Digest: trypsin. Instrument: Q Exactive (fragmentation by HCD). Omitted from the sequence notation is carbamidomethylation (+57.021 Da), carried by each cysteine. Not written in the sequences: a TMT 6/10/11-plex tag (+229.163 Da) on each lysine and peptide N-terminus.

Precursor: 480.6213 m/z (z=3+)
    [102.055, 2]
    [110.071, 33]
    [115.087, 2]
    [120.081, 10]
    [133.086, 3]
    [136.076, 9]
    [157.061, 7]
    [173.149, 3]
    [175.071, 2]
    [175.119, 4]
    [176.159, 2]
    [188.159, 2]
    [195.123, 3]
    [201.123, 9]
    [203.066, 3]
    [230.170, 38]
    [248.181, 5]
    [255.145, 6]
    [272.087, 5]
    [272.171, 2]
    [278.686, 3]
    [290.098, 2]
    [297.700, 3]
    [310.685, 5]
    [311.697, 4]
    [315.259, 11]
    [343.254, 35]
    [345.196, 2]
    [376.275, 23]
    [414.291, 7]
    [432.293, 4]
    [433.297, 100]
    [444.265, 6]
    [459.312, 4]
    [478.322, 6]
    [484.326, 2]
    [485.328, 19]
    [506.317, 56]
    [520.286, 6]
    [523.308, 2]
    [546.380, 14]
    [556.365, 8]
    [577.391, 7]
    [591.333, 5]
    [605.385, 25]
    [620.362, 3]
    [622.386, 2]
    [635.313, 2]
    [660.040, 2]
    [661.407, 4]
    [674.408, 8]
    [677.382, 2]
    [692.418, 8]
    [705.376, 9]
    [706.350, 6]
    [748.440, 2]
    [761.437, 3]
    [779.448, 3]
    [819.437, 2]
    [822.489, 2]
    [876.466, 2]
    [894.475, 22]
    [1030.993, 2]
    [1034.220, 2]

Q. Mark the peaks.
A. 136.076 = imm. Y, 157.061 = internal SS-H2O, 175.071 = internal SS, 203.066 = internal SD, 230.170 = intact tag, 272.087 = internal SSD-H2O, 290.098 = internal SSD, 315.259 = a(1), 343.254 = b(1), 376.275 = y(1), 433.297 = y(2), 478.322 = a(2), 506.317 = b(2), 546.380 = y(3), 577.391 = a(3), 605.385 = b(3), 661.407 = y(4), 674.408 = b(4)-H2O, 692.418 = b(4), 748.440 = y(5), 761.437 = b(5)-H2O, 779.448 = b(5), 876.466 = b(6)-H2O, 894.475 = b(6)

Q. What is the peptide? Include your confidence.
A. LYVSSDLGK
Reliability: 99%
Other possibilities: nothing close
Probably co-isolated: IAAHLADFTPR [z=3] - 175.119 = y(1), 272.171 = y(2), 414.291 = b(2), 485.328 = b(3), 520.286 = y(4), 622.386 = b(4), 635.313 = y(5), 706.350 = y(6), 819.437 = y(7)